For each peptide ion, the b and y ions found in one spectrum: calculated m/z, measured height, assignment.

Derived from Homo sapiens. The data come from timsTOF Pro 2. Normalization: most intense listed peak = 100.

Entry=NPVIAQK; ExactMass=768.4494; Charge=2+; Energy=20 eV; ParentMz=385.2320
Peak m/z,int,assignment
275.171,68,y2
311.171,49,b3
346.208,70,y3
459.293,100,y4
558.361,84,y5
655.414,73,y6

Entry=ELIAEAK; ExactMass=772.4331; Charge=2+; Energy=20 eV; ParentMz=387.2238
Peak m/z,int,assignment
218.150,35,y2
243.134,16,b2
347.193,40,y3
418.230,21,y4
531.314,100,y5
556.298,18,b5
644.398,20,y6

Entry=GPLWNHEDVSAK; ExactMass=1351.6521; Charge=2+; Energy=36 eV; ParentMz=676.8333
Peak m/z,int,assignment
305.182,63,y3
404.250,86,y4
648.320,62,y6
705.347,41,b6
785.379,100,y7
834.389,24,b7
899.422,64,y8
949.416,22,b8
1048.485,61,b9
1085.501,39,y9
1135.517,52,b10
1198.585,36,y10